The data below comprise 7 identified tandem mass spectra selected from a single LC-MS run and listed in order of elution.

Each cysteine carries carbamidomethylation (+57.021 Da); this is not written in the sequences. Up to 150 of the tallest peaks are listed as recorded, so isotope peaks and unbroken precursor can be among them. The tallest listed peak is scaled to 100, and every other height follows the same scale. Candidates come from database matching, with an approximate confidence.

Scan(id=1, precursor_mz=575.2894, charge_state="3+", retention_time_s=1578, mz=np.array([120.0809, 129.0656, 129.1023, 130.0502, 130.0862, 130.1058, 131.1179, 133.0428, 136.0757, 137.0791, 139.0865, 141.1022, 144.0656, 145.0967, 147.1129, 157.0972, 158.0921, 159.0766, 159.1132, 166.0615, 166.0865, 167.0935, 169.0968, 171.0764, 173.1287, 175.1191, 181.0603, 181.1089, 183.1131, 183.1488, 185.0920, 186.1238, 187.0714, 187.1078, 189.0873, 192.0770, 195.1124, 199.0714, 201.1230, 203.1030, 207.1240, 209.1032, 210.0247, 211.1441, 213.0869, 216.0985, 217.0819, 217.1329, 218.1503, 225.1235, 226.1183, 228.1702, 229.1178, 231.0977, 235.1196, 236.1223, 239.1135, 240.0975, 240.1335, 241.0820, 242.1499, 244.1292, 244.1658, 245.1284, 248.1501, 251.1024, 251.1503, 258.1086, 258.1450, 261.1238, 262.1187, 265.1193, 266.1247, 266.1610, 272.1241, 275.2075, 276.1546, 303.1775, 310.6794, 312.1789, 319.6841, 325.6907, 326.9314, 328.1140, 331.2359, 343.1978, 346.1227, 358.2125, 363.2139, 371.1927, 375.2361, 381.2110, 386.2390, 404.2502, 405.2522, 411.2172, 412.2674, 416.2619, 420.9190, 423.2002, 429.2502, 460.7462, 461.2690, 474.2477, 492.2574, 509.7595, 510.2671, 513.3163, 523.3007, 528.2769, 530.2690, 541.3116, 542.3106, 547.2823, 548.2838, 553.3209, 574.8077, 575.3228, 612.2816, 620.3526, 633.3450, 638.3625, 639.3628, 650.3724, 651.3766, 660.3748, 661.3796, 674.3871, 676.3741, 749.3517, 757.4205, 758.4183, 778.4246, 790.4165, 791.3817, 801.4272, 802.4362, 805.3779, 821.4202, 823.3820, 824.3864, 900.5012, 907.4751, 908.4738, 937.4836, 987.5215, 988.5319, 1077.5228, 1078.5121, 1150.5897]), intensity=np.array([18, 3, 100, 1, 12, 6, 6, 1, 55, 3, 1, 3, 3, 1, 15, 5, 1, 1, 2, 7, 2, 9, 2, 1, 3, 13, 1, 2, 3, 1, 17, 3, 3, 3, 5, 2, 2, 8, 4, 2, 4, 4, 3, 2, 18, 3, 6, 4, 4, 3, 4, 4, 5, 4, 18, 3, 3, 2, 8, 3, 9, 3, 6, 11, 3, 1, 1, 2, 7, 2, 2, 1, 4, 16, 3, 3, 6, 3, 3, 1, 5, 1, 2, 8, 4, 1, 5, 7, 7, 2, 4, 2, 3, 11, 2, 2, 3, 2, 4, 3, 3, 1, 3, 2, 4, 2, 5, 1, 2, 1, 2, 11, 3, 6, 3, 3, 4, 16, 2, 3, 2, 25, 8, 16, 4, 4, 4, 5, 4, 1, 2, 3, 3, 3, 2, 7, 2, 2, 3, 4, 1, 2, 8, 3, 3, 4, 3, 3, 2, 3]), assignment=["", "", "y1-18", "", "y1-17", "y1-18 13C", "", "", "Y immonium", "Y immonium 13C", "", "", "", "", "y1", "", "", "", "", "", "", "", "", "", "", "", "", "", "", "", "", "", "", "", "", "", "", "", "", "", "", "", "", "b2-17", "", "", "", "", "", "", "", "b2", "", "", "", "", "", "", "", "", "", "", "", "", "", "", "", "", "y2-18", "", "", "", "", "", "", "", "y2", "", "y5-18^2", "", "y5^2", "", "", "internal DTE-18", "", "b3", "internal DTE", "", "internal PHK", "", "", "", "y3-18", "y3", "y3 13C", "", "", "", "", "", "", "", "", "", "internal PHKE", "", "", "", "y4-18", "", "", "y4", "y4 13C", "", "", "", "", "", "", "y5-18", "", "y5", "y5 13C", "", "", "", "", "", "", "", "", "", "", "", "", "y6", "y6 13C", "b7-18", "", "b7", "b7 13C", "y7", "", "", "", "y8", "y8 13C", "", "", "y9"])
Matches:
#1 VKDTEYSVYPHKEK with an M+1 precursor 90%
Modifications: none
Taxon: Treponema denticola

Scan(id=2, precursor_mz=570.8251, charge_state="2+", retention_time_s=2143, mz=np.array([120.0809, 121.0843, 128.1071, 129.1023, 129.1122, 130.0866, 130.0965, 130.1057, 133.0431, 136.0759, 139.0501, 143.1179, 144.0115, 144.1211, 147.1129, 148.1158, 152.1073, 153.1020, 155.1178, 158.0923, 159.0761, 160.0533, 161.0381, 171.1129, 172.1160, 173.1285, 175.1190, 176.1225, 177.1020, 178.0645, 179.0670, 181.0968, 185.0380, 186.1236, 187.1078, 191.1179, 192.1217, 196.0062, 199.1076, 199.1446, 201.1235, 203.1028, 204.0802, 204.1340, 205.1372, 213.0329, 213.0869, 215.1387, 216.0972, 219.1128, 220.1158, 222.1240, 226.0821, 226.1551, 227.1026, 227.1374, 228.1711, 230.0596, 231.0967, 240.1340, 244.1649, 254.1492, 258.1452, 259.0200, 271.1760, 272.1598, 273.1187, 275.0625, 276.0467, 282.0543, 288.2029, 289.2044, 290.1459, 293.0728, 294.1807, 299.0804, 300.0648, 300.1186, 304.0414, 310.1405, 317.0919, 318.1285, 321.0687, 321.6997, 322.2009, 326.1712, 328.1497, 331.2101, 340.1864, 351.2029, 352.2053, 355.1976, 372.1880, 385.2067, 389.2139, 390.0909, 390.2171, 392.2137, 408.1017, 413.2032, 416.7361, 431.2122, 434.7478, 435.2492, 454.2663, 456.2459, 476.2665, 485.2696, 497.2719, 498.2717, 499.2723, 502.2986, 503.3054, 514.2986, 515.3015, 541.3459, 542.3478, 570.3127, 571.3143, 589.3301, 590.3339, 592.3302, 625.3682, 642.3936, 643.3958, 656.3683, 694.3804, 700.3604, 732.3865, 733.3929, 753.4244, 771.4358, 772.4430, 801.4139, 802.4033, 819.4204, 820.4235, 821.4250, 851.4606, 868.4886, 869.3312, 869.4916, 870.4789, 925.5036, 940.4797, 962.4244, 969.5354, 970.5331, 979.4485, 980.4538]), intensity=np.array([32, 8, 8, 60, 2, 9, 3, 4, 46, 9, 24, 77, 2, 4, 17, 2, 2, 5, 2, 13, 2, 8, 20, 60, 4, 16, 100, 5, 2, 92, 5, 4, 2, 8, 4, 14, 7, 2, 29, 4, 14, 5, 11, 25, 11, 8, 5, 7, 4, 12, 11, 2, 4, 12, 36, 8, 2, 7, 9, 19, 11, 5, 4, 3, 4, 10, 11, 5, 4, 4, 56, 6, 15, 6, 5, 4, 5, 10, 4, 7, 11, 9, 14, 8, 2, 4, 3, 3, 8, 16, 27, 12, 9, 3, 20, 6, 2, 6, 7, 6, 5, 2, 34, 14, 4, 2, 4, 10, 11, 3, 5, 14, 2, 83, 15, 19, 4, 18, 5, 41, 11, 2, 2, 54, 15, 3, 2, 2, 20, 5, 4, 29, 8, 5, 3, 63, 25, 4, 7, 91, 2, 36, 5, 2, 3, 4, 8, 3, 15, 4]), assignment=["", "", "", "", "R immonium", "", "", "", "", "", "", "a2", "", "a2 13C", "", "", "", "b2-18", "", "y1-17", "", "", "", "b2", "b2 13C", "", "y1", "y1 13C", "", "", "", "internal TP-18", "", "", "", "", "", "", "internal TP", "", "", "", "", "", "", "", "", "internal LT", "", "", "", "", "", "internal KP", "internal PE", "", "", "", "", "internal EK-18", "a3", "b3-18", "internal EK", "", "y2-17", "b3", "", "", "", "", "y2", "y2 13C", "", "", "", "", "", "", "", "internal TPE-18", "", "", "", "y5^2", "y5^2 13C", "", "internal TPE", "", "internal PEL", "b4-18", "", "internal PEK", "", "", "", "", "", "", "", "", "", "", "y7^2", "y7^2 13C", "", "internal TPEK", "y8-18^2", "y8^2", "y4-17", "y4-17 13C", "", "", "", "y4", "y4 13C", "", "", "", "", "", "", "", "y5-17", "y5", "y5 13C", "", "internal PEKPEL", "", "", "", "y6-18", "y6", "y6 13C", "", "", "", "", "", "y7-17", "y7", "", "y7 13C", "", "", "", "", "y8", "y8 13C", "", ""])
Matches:
#1 GLTPEKPELR with an M+1 precursor 99%
Modifications: none
Taxon: Treponema denticola

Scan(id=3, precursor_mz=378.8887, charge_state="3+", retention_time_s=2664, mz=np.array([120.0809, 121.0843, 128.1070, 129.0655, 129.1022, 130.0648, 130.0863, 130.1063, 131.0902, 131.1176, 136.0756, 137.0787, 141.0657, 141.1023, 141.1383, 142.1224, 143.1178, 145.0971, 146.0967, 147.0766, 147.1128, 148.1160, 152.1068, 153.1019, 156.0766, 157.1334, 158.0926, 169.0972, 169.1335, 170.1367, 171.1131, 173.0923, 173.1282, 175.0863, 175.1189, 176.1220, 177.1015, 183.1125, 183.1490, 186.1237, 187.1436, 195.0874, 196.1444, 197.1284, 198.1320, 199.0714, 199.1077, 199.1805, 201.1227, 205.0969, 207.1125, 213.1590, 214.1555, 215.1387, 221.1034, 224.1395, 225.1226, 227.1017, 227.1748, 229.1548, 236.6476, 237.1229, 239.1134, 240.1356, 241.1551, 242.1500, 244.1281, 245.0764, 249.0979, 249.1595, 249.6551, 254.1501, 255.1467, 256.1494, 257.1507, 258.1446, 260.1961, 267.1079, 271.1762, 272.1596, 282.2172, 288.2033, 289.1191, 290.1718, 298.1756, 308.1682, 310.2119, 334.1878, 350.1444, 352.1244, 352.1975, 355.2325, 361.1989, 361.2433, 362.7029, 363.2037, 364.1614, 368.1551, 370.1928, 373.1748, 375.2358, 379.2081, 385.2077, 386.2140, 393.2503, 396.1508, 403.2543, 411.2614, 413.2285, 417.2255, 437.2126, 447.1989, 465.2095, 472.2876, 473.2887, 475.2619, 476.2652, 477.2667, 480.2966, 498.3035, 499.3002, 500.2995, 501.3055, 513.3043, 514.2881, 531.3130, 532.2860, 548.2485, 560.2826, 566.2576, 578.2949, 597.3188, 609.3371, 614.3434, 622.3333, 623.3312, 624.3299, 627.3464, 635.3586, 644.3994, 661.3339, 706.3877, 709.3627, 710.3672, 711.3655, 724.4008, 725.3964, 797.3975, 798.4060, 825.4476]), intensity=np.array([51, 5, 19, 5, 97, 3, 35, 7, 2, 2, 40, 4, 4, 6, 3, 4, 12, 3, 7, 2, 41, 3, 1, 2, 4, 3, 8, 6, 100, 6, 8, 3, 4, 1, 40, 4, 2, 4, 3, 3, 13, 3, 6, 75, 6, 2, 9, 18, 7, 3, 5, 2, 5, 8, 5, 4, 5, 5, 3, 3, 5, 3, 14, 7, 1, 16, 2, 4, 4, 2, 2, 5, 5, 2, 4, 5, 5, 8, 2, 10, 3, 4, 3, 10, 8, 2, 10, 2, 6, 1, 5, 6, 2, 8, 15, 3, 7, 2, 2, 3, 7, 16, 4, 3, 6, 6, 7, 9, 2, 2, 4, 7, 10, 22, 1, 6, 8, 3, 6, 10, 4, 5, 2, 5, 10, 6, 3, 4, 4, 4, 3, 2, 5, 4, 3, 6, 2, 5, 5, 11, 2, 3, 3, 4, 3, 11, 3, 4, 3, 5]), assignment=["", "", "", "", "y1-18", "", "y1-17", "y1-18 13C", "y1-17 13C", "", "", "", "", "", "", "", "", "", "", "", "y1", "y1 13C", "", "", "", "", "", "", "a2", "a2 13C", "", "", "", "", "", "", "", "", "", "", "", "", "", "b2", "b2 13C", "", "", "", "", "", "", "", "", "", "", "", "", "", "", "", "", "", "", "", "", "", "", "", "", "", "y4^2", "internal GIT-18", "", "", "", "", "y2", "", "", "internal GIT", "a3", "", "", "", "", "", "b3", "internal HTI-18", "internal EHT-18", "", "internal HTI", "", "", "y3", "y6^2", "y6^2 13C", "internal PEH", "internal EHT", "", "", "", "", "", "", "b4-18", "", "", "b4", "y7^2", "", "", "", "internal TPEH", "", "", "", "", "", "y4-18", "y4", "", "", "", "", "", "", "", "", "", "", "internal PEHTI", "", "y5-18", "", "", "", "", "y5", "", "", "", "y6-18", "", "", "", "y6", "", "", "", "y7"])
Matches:
#1 [Delta:H(2)C(2)]-LGITPEHTIK 85%
Modifications: an acetaldehyde adduct on the N-terminus
Taxon: Treponema denticola

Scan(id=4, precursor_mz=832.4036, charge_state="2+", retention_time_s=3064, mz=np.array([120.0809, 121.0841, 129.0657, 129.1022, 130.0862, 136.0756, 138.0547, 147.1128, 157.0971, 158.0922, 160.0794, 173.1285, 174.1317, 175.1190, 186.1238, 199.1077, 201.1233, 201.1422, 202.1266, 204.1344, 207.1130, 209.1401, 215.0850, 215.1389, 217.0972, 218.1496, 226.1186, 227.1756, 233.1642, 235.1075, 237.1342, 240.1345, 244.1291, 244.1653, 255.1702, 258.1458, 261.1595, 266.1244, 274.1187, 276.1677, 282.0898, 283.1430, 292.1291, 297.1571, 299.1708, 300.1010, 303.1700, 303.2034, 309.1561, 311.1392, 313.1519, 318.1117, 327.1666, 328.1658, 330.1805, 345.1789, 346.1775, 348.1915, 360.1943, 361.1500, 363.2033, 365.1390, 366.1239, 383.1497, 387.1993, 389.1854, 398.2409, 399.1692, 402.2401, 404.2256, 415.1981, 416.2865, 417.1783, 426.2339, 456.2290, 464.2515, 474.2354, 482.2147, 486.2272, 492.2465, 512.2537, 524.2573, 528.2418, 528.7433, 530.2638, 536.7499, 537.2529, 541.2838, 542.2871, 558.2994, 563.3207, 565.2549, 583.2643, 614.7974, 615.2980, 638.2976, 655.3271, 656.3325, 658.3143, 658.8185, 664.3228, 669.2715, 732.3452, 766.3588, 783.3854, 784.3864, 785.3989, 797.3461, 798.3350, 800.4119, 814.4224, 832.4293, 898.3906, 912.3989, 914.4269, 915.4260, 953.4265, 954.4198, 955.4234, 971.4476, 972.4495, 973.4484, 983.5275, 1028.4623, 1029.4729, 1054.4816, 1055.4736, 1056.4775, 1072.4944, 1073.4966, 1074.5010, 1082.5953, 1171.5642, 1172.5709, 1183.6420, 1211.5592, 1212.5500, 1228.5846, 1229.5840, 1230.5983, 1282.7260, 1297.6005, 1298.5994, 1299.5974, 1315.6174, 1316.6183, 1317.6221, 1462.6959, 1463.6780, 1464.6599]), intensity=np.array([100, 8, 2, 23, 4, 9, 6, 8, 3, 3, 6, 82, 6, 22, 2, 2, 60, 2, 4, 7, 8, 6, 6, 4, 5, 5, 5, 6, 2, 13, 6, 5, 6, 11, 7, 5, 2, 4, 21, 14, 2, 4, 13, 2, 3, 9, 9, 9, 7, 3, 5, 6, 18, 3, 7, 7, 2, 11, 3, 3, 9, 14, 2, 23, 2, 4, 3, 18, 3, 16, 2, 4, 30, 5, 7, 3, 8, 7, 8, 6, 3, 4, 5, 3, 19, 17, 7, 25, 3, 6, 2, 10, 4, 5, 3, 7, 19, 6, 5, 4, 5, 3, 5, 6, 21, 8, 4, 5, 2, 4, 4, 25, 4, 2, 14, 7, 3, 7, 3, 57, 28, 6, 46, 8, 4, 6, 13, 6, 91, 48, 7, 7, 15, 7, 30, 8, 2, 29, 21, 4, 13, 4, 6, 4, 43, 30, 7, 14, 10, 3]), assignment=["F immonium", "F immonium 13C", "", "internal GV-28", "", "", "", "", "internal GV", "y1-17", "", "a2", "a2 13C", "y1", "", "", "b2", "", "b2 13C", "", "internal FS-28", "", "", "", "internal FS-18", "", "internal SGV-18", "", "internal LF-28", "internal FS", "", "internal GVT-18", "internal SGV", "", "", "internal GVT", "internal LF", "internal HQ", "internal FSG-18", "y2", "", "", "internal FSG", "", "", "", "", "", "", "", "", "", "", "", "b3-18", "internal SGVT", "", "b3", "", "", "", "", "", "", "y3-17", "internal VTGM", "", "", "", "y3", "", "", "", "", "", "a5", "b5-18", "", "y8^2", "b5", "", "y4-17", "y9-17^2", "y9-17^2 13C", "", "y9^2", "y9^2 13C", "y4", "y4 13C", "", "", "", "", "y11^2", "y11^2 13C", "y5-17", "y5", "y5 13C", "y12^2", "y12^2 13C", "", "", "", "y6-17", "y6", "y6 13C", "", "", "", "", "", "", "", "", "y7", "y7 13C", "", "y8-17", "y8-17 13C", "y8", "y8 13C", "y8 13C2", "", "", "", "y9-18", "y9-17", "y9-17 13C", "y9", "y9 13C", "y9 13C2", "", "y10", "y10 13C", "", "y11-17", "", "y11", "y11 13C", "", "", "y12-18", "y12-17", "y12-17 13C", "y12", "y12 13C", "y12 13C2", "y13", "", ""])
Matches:
#1 SLFSGVTGMQNHQTR with an M+1 precursor 99%
Modifications: none
Taxon: Treponema denticola

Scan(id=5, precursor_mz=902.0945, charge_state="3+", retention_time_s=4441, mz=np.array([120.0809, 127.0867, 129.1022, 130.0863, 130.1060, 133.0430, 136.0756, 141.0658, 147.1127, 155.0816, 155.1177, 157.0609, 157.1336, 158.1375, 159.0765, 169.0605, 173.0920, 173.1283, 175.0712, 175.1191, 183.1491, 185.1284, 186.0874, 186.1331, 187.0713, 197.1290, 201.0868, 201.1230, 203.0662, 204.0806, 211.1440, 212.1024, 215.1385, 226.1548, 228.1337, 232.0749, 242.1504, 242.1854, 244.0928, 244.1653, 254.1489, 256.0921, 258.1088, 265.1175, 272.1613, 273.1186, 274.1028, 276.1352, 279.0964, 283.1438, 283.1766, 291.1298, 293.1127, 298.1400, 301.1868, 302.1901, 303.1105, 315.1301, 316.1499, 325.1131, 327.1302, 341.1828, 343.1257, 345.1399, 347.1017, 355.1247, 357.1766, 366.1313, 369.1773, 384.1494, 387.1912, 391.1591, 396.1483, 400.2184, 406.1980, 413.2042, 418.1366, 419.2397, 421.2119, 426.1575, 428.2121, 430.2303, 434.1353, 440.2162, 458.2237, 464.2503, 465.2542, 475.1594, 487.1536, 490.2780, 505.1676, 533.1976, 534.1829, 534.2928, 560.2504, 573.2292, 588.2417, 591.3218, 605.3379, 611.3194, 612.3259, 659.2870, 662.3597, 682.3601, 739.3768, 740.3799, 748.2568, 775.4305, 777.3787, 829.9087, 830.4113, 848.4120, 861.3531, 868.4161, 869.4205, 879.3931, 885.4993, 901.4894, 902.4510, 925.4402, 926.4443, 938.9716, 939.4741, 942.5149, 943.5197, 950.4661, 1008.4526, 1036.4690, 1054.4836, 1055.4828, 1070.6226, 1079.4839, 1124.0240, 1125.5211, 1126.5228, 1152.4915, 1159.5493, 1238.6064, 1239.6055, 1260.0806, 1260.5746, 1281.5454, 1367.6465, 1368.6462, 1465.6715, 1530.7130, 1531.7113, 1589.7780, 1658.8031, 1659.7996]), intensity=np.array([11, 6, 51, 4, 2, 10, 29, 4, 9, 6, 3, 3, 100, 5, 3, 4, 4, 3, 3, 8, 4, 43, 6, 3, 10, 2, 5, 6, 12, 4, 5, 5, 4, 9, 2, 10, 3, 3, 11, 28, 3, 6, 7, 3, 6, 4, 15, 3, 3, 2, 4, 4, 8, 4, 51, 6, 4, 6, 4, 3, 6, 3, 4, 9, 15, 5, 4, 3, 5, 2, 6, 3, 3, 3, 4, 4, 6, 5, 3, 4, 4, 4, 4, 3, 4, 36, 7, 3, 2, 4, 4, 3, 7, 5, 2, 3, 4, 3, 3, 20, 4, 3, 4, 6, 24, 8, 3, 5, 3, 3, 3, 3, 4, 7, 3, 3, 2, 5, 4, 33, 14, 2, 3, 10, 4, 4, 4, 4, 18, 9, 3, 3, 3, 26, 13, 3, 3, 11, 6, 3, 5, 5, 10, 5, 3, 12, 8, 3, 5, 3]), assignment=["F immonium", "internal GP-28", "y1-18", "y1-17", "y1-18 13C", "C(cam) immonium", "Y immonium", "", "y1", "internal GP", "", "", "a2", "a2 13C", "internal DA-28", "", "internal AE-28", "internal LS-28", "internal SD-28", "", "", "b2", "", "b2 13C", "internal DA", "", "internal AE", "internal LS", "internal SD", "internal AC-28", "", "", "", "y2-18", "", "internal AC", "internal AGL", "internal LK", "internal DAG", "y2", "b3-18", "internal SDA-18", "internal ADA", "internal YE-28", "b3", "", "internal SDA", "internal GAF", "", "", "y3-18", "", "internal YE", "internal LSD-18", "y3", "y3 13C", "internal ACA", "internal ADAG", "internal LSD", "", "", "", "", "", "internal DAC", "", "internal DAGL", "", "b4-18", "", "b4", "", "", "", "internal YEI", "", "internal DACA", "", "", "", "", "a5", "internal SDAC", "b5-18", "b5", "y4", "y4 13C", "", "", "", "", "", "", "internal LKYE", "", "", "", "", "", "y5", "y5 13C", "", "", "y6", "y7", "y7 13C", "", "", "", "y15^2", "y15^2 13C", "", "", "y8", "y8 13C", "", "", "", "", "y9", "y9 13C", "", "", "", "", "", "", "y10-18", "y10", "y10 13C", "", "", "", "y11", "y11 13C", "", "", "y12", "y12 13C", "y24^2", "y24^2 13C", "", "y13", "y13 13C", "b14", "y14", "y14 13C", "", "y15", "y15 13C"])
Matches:
#1 ALSDACADAGLKYEIAEGEGAFYGPK with an M+1 precursor 99%
Modifications: only the fixed ones
Taxon: Treponema denticola

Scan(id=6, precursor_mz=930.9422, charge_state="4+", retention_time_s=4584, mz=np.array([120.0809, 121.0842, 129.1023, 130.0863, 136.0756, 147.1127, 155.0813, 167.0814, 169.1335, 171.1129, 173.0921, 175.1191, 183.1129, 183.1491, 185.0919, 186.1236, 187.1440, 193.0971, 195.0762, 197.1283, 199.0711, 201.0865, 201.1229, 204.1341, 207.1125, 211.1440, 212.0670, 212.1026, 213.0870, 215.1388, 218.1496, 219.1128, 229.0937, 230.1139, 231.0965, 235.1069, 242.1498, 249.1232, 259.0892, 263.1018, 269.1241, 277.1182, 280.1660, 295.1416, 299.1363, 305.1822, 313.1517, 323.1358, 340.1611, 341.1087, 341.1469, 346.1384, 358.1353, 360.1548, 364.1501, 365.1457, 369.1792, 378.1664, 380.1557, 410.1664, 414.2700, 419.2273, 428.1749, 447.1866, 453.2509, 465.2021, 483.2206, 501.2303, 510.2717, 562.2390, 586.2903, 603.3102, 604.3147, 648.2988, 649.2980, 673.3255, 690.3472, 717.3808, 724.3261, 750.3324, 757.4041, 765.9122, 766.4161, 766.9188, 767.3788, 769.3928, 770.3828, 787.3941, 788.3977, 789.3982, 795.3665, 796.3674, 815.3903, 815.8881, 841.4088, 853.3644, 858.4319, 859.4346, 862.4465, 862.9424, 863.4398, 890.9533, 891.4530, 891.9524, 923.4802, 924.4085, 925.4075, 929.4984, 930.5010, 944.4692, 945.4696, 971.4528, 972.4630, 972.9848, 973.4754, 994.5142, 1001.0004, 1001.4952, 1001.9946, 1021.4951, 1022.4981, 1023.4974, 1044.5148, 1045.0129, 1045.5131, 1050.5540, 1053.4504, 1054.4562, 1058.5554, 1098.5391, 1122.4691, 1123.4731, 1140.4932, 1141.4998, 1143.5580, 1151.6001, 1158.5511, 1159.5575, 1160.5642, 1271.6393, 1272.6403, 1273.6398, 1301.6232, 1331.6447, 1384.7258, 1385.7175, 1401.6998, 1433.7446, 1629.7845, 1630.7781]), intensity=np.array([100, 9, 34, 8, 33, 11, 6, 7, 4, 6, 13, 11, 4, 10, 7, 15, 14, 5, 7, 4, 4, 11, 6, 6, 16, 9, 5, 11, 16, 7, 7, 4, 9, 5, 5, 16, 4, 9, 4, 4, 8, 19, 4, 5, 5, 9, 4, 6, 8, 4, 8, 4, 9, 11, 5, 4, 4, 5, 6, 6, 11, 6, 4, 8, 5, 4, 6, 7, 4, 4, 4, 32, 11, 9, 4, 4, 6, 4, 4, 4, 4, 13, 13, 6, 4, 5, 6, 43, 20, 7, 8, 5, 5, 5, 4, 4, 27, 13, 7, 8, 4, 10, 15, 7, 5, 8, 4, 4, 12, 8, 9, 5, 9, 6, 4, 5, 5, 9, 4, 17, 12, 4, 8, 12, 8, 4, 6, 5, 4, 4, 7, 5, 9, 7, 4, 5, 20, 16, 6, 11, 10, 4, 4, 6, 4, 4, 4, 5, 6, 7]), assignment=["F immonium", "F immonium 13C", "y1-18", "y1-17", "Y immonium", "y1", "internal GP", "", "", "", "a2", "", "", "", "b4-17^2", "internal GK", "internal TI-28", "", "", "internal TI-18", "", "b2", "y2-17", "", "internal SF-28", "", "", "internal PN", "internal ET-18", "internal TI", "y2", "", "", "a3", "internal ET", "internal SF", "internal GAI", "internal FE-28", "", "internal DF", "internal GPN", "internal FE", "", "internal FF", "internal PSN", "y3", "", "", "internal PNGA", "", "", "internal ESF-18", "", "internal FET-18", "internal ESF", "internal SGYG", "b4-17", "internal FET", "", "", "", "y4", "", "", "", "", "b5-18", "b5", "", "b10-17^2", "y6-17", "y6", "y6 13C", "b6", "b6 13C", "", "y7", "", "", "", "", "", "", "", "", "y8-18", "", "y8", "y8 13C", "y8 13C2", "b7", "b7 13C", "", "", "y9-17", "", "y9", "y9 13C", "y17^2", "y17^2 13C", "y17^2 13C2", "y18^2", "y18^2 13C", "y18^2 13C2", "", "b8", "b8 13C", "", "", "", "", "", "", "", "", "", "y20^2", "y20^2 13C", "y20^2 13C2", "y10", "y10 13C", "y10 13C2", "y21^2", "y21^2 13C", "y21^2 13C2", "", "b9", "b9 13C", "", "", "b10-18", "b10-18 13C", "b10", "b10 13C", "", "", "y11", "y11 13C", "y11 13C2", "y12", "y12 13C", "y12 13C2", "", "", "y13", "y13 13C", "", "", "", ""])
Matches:
#1 AEGKDFFEESFETISGYGPNGAIIHYAPSPSNSAK with an M+3 precursor 95%
#2 AEGKDFFEESFETISGYGPN[Deamidated]GAIIHYAPSPSNSAK with an M+2 precursor 5%
The 1 Da shift has two readings: isotope or deamidation.
Modifications: none
Taxon: Treponema denticola

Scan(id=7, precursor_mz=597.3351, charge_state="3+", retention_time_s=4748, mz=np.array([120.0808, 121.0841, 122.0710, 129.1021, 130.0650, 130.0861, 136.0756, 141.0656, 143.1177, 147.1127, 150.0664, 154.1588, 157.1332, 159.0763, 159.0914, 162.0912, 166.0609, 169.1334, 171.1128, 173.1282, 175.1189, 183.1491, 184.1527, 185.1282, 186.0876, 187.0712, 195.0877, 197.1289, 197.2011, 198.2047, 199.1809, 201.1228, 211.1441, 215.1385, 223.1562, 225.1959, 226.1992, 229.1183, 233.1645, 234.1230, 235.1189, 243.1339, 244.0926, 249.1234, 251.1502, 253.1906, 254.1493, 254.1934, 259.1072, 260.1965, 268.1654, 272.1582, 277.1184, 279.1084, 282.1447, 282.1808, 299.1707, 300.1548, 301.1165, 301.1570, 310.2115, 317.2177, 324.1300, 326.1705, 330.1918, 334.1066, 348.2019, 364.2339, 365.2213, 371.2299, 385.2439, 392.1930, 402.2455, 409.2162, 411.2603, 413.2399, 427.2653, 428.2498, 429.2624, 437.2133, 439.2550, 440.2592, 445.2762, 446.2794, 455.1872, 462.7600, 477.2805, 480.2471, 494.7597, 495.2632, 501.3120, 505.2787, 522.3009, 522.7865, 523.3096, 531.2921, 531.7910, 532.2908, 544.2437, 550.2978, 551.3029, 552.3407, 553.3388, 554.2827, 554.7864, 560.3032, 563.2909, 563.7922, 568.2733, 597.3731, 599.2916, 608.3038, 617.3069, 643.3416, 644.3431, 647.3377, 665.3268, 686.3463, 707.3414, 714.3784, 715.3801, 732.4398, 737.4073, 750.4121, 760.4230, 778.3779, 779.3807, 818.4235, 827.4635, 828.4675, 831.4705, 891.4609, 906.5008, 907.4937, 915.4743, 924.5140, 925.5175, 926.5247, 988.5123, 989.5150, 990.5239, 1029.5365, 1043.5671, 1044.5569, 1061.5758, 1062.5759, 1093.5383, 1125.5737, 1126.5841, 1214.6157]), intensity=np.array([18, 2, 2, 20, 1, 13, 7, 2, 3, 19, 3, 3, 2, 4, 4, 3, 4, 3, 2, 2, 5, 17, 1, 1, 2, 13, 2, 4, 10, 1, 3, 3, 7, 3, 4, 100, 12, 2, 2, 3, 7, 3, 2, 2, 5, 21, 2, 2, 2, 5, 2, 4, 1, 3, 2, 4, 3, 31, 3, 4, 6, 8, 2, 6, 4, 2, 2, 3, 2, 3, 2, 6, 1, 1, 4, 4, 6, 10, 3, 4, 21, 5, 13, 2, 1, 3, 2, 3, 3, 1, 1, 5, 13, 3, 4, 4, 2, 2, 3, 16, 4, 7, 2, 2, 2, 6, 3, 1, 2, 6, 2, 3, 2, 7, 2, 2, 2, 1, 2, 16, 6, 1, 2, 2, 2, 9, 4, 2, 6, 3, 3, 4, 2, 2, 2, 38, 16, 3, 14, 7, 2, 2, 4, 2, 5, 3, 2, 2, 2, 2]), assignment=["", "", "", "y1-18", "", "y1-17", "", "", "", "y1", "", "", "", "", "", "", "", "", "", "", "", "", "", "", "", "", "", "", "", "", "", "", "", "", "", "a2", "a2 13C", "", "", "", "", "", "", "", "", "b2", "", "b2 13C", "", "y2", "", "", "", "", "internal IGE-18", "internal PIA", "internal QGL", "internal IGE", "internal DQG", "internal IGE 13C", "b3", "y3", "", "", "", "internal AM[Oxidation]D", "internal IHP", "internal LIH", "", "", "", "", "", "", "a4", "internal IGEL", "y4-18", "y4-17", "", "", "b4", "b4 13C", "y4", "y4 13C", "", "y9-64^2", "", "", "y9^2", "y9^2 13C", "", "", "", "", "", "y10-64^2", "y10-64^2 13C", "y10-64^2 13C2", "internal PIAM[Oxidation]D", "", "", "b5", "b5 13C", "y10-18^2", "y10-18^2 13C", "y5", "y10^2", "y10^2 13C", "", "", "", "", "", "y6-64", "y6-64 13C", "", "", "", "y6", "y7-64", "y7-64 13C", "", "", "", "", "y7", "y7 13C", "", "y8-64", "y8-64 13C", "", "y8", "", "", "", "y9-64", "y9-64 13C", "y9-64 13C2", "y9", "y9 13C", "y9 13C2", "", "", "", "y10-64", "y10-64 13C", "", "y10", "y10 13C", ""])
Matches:
#1 [Delta:H(2)C(2)]-IIGELIHPIAM[Oxidation]DQGLK 90%
Modifications: an acetaldehyde adduct on the N-terminus and oxidation on M11
Taxon: Treponema denticola

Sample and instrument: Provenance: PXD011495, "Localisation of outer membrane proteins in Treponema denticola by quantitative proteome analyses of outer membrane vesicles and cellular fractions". The sample was taken from Treponema denticola ATCC 35405. Enzymatic digestion was performed using trypsin. Data acquired on Q Exactive.